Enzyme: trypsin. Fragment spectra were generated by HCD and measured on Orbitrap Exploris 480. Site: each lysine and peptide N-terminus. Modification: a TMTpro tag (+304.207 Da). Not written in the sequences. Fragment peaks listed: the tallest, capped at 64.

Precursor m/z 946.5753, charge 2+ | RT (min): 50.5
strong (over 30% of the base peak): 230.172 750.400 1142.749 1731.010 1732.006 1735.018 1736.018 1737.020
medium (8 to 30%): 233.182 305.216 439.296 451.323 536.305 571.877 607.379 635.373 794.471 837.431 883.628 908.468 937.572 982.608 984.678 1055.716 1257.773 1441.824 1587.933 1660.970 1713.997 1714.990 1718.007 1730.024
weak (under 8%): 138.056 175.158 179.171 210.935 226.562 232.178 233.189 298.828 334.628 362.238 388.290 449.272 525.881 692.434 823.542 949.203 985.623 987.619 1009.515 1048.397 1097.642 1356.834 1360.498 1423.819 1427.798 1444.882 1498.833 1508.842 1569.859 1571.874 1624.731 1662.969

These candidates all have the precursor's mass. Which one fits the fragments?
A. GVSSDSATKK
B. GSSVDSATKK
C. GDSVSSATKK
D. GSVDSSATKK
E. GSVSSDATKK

Option: B; peptide: GSSVDSATKK.

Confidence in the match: high
Annotated peaks: 305.216: cleaved tag | 362.238: b1 | 449.272: b2 | 451.323: y1 | 536.305: b3 | 571.877: y5++ | 607.379: a4 | 635.373: b4 | 692.434: int(SATK) | 750.400: b5 | 837.431: b6 | 883.628: y2 | 908.468: b7 | 937.572: p-H2O++ | 984.678: y3 | 1009.515: b8 | 1055.716: y4 | 1142.749: y5 | 1257.773: y6 | 1356.834: y7 | 1423.819: b9-H2O | 1441.824: b9